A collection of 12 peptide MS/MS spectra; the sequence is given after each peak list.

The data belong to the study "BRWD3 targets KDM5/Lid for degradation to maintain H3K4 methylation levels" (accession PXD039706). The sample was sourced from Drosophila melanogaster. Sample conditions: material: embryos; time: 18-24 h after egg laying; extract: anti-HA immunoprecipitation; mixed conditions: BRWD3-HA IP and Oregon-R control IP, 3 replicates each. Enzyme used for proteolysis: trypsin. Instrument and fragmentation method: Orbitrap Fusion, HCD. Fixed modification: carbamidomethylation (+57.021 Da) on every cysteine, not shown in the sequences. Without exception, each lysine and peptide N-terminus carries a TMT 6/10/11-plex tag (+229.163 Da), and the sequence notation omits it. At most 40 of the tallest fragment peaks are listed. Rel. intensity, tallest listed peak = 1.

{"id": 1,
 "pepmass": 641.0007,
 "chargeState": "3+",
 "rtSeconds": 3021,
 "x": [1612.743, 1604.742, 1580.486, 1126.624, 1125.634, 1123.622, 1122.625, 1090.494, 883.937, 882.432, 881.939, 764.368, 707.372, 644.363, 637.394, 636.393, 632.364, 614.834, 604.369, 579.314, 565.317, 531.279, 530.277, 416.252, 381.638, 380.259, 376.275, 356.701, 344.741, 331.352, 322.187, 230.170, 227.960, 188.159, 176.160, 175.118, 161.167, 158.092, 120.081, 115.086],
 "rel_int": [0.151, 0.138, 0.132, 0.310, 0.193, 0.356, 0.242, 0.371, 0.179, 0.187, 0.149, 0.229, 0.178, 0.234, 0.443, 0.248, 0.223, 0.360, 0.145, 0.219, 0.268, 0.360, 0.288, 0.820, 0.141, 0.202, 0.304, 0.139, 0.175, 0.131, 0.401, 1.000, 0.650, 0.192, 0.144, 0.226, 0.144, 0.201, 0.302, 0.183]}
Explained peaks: 175.118: y1 +R, 322.187: y2 +F, 764.368: y7, 1090.494: y9 +YY, 416.252: b3++ +EKD, 579.314: b5++ +YY, 614.834: b6++ +A, 707.372: b8++ +AN, 158.092: y1-NH3, 120.081: immonium F, 230.170: intact tag
Best match: EKDYYAANGEFR - almost certain, 99%
Precursor error: +1.0 ppm

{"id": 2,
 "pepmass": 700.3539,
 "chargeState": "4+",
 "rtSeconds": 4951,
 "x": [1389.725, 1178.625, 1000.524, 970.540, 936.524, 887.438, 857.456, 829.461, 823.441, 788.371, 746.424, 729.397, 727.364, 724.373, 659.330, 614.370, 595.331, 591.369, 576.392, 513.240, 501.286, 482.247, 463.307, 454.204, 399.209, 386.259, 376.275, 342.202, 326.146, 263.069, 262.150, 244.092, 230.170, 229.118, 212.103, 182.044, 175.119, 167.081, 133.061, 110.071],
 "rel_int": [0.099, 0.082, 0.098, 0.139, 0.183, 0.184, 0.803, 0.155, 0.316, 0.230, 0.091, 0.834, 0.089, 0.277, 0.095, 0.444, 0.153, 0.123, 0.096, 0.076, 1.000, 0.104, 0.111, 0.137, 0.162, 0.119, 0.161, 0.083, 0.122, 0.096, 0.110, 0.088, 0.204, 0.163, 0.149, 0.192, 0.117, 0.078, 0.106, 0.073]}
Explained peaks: 175.119: y1 +R, 262.150: y2 +S, 399.209: y3 +H, 659.330: y5 +LM[+15.9949], 788.371: y6 +E, 887.438: y7 +V, 1000.524: y8 +L, 727.364: y12++, 386.259: b2 +GV, 501.286: b3 +D, 614.370: b4 +L, 729.397: b5 +D, 857.456: b6 +Q, 970.540: b7 +L, 482.247: y4-CH4SO, 595.331: y5-CH4SO, 724.373: y6-CH4SO, 823.441: y7-CH4SO, 936.524: y8-CH4SO, 1178.625: y10-CH4SO, 1389.725: y12-CH4SO, 829.461: a6, 212.103: internal PN, 229.118: internal DL, 244.092: internal DQ, 263.069: internal DM[+15.9949], 326.146: internal PNN, 342.202: internal LLD, 454.204: internal PNNQ, 110.071: immonium H, 230.170: intact tag
Best match: GVDLDQLLDM[+15.9949]PNNQLVELM[+15.9949]HSR - almost certain, 99%
Precursor error: -2.7 ppm
From protein: 40S ribosomal protein S15 (RpS15, Q7JZW2)

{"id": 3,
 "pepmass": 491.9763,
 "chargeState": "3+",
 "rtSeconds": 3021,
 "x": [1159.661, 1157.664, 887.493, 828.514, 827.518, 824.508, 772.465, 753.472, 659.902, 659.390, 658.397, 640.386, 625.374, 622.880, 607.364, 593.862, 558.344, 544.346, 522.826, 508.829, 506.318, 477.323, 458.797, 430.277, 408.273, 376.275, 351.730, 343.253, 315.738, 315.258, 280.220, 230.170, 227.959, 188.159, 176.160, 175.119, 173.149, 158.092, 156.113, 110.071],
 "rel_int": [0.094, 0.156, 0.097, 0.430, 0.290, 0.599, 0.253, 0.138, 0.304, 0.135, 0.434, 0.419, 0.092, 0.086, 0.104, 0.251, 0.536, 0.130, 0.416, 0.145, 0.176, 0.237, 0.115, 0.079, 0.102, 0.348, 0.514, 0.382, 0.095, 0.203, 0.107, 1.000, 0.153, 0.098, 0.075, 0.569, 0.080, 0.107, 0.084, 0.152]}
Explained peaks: 175.119: y1 +R, 430.277: y4 +AAL, 772.465: y7 +LTQ, 887.493: y8 +D, 351.730: b2++ +KD, 408.273: b3++ +L, 458.797: b4++ +T, 522.826: b5++ +Q, 593.862: b7++ +AA, 158.092: y1-NH3, 230.170: intact tag
Best match: KDLTQAALR - almost certain, 99%
Precursor error: -0.7 ppm

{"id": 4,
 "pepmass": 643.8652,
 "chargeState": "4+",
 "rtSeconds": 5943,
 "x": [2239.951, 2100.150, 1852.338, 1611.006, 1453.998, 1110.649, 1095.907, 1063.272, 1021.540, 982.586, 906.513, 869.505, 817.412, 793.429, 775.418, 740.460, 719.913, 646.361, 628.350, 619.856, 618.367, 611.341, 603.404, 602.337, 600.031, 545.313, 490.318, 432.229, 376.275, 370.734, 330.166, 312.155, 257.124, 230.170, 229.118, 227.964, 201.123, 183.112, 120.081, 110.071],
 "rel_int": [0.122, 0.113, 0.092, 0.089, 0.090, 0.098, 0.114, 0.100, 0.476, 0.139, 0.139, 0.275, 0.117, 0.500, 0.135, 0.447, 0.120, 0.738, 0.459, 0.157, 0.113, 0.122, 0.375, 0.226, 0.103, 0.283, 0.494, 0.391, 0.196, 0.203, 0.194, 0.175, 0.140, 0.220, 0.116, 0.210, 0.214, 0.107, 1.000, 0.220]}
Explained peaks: 376.275: y1 +K, 490.318: y2 +N, 603.404: y3 +L, 740.460: y4 +H, 370.734: y4++, 869.505: y5 +E, 982.586: y6 +I, 1110.649: y7 +Q, 619.856: y8++ +Q, 719.913: y10++ +TV, 432.229: b2 +SD, 545.313: b3 +L, 646.361: b4 +T, 793.429: b5 +F, 906.513: b6 +L, 1021.540: b7 +D, 611.341: y8-NH3++, 628.350: b4-H2O, 775.418: b5-H2O, 618.367: a4, 183.112: internal TV-H2O, 201.123: internal TV, 229.118: internal DL, 257.124: internal QQ, 312.155: internal DLT-H2O, 330.166: internal DLT, 110.071: immonium H, 120.081: immonium F, 230.170: intact tag
Best match: SDLTFLDLTVQQIEHLNK - almost certain, 99%
Precursor error: +0.1 ppm

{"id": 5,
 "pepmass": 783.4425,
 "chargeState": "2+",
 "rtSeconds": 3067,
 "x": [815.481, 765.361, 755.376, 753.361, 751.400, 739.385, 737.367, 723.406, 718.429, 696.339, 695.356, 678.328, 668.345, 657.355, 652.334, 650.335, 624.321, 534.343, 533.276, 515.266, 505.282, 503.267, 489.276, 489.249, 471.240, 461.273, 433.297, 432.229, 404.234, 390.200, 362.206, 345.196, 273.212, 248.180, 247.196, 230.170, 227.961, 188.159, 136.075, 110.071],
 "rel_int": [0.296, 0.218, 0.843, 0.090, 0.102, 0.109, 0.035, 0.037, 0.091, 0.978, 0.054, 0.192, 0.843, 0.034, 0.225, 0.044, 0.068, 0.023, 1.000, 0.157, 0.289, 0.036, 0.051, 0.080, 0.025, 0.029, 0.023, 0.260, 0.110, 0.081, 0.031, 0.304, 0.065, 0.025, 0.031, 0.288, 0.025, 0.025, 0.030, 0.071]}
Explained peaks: 433.297: y2 +GK, 534.343: y3 +T, 718.429: y5 +PS, 815.481: y6 +P, 390.200: b1 +C, 652.334: b3 +VY, 751.400: b4 +V, 362.206: a1, 461.273: a2, 723.406: a4, 136.075: immonium Y, 230.170: intact tag
Best match: CVYVPPSTGK - highly likely, 90%
Precursor error: +1.0 ppm
From protein: Miniature (m, Q9VYU8)

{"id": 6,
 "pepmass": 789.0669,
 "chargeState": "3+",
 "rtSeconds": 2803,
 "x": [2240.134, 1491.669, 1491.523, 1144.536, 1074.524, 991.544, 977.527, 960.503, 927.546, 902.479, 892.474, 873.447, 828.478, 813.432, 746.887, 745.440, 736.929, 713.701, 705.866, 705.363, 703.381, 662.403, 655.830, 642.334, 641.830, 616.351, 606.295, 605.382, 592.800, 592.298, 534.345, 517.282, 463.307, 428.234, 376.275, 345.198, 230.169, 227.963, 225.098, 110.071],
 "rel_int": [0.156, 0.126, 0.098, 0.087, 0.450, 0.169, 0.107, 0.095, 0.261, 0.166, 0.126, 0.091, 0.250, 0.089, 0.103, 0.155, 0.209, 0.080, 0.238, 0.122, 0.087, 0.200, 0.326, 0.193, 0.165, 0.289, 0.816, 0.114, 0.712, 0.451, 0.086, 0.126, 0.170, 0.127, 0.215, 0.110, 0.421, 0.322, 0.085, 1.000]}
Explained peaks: 376.275: y1 +K, 463.307: y2 +S, 534.345: y3 +A, 605.382: y4 +A, 662.403: y5 +G, 345.198: b1 +D, 517.282: b3 +AT, 616.351: b4 +V, 703.381: b5 +S, 902.479: b7 +QA, 1074.524: b9 +GD, 606.295: b10++ +H, 655.830: b11++ +V, 705.363: b12++ +V, 745.440: y6-CH4SO, 892.474: y7-CH4SO, 991.544: y8-CH4SO, 813.432: b6-H2O, 110.071: immonium H, 230.169: intact tag
Best match: DATVSQAGDHVVM[+15.9949]M[+15.9949]GAASK - almost certain, 99%
Precursor error: -1.3 ppm

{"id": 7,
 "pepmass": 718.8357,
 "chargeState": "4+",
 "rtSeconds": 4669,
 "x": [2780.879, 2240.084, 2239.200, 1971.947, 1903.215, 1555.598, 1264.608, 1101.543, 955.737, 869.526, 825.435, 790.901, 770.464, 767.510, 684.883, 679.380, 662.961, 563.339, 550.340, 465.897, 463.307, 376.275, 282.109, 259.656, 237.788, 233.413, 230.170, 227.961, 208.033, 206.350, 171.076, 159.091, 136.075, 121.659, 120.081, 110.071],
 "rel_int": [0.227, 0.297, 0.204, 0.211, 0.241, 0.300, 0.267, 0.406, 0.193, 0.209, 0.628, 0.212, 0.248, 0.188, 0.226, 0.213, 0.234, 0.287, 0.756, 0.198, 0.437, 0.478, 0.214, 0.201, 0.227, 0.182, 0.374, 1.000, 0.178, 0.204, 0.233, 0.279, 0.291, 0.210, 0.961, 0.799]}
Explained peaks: 376.275: y1 +K, 463.307: y2 +S, 550.340: y3 +S, 679.380: y4 +E, 563.339: b3 +YGL, 825.435: b5 +FD, 1101.543: b7 +FE, 1264.608: b8 +Y, 110.071: immonium H, 120.081: immonium F, 136.075: immonium Y, 230.170: intact tag
Best match: YGLFDFEYMHQCQGTSESSK - highly likely, 90%
Precursor error: -3.9 ppm
From protein: Cofilin/actin-depolymerizing factor homolog (tsr, P45594)

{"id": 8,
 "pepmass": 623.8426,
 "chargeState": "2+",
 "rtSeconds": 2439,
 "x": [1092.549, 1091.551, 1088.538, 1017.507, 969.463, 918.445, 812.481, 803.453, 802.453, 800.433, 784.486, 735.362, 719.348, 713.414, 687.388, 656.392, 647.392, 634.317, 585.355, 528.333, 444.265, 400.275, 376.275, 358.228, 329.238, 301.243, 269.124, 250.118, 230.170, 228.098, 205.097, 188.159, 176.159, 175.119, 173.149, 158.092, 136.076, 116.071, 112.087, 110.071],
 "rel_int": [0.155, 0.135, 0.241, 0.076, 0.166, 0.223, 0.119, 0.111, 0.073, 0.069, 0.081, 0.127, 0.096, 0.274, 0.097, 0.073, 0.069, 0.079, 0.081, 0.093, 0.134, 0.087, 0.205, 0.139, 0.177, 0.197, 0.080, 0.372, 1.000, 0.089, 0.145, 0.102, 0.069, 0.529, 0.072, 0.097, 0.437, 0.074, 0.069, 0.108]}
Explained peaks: 175.119: y1 +R, 719.348: y7, 918.445: y9 +AQ, 329.238: b1 +V, 400.275: b2 +A, 528.333: b3 +Q, 585.355: b4 +G, 656.392: b5 +A, 713.414: b6 +G, 812.481: b7 +V, 158.092: y1-NH3, 301.243: a1, 784.486: a7, 112.087: immonium R-NH3, 230.170: intact tag
Best match: VAQGAGVMER - almost certain, 99%
Precursor error: +0.3 ppm
From protein: Signal recognition particle 54 kDa protein (Srp54k, Q8T3P8)

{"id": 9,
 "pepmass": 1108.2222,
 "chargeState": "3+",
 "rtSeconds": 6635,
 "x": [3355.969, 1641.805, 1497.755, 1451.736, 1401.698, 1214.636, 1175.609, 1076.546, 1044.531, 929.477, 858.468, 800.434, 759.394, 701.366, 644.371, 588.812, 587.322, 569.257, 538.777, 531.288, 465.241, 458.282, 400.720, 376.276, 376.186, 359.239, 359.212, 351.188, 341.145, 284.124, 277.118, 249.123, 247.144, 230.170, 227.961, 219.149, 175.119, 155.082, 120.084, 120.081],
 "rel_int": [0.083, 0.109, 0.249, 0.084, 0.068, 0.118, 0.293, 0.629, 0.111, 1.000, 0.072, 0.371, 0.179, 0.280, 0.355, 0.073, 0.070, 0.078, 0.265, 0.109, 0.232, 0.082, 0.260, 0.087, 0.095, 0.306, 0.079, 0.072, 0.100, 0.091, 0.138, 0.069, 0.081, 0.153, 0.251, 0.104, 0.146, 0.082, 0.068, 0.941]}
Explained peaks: 175.119: y1 +R, 359.239: y3 +AL, 531.288: y5 +GD, 644.371: y6 +L, 759.394: y7 +D, 858.468: y8 +V, 1044.531: y10 +DA, 1214.636: y12 +GI, 1497.755: y15 +PGE, 1641.805: y17 +GS, 359.212: b1 +E, 458.282: b2 +V, 587.322: b3 +E, 701.366: b4 +N, 800.434: b5 +V, 929.477: b6 +E, 1076.546: b7 +F, 1175.609: b8 +V, 1451.736: b10 +FE, 155.082: internal PG, 219.149: internal FV-CO, 247.144: internal FV, 249.123: internal EF-CO, 277.118: internal EF, 284.124: internal PGE, 341.145: internal PGEG, 376.186: internal VEF, 569.257: internal PGEGID, 120.081: immonium F, 230.170: intact tag
Best match: EVENVEFVFEVMGSPGEGIDAVDLGDALR - highly likely, 90%
Precursor error: +5.1 ppm

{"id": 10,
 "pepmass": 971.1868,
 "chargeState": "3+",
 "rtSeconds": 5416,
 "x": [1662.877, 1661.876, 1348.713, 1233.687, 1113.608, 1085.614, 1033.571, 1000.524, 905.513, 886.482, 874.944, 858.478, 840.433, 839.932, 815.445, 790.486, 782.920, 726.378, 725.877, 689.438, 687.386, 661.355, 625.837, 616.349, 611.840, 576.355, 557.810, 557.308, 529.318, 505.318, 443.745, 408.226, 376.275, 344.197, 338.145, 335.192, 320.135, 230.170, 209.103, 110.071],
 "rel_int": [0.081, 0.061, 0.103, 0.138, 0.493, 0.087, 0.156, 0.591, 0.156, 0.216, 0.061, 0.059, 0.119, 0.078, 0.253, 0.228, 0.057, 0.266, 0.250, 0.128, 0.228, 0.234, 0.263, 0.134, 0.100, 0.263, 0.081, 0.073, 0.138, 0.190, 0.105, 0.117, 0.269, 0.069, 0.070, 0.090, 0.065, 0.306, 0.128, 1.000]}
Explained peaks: 376.275: y1 +K, 505.318: y2 +E, 576.355: y3 +A, 689.438: y4 +L, 790.486: y5 +T, 905.513: y6 +D, 1033.571: y7 +Q, 1233.687: y9 +SL, 1348.713: y10 +D, 1661.876: y13 +AEI, 529.318: b3 +GLE, 616.349: b4 +S, 687.386: b5 +A, 815.445: b6 +Q, 886.482: b7 +A, 1000.524: b8 +N, 1113.608: b9 +L, 625.837: b10++ +H, 661.355: b11++ +A, 725.877: b12++ +E, 839.932: b14++ +ID, 1085.614: a9, 209.103: internal HA, 320.135: internal HAE-H2O, 338.145: internal HAE, 110.071: immonium H, 230.170: intact tag, 726.378: b12++ isotope, 840.433: b14++ isotope, 1662.877: y13 isotope
Best match: GLESAQANLHAEIDSLQDTLAEK - almost certain, 99%
Precursor error: +1.6 ppm
From protein: non-specific serine/threonine protein kinase (sti, M9PI41)

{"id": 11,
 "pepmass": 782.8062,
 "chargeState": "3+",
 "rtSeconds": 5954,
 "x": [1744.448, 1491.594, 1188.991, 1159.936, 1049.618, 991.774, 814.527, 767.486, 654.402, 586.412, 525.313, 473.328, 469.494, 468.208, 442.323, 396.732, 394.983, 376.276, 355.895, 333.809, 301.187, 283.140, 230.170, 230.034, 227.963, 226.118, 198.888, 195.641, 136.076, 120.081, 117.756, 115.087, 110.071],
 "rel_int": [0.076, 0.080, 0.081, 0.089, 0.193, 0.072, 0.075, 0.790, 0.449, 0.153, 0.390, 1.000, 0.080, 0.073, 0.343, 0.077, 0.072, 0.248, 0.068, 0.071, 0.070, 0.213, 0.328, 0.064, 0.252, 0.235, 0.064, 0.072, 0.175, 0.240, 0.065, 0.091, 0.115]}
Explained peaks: 376.276: y1 +K, 473.328: y2 +P, 586.412: y3 +L, 814.527: y5 +DL, 442.323: b2 +IV, 654.402: b4 +PD, 767.486: b5 +L, 1049.618: b8 +PQG, 226.118: internal PQ, 283.140: internal PQG, 230.170: intact tag
Best match: IVPDLPQGLLEGADLLPK - highly likely, 90%
Precursor error: -0.3 ppm
From protein: E3 ubiquitin-protein ligase Smurf1 (Smurf, Q9V853)

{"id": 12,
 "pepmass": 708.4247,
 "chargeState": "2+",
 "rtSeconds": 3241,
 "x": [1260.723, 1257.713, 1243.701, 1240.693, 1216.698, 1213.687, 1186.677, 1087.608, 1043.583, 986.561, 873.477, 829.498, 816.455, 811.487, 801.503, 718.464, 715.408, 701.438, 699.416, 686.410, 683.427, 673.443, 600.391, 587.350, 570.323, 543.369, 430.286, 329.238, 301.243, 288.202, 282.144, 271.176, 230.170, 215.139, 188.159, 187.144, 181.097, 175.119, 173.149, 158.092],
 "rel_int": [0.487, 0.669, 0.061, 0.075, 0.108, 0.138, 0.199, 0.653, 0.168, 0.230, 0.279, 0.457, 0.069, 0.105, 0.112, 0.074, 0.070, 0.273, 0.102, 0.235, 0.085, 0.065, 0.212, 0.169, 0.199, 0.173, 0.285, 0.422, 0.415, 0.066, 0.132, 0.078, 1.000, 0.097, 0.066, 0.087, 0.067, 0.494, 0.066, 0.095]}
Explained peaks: 175.119: y1 +R, 288.202: y2 +L, 587.350: y5 +PTT, 715.408: y6 +Q, 816.455: y7 +T, 873.477: y8 +G, 986.561: y9 +L, 1087.608: y10 +T, 329.238: b1 +V, 430.286: b2 +T, 543.369: b3 +L, 600.391: b4 +G, 701.438: b5 +T, 829.498: b6 +Q, 158.092: y1-NH3, 271.176: y2-NH3, 570.323: y5-NH3, 683.427: b5-H2O, 811.487: b6-H2O, 301.243: a1, 673.443: a5, 801.503: a6, 699.416: prec-H2O++, 187.144: internal TL-CO, 215.139: internal TL, 230.170: intact tag
Best match: VTLGTQPTTLR - almost certain, 99%
Precursor error: +0.1 ppm
From protein: DNA damage-binding protein 1 (pic, Q9XYZ5)